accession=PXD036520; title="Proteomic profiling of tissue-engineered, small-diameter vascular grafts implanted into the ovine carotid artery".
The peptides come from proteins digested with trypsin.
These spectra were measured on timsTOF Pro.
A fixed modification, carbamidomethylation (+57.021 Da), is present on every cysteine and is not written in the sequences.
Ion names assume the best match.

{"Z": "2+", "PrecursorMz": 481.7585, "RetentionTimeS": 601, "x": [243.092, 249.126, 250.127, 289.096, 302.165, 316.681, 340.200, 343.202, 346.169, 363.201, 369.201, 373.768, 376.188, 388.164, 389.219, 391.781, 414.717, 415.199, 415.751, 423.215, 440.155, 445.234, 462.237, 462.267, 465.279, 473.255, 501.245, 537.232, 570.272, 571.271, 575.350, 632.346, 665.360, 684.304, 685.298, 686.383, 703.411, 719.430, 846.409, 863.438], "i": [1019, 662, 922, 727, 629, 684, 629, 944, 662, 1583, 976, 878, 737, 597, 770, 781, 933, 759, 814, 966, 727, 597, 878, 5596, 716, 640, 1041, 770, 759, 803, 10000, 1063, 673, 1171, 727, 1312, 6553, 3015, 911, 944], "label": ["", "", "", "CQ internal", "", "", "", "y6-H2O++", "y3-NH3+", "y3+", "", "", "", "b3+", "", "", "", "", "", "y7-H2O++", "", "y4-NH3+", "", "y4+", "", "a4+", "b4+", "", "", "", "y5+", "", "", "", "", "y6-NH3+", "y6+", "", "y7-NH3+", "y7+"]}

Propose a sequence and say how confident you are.
VCQIVSTR - 99%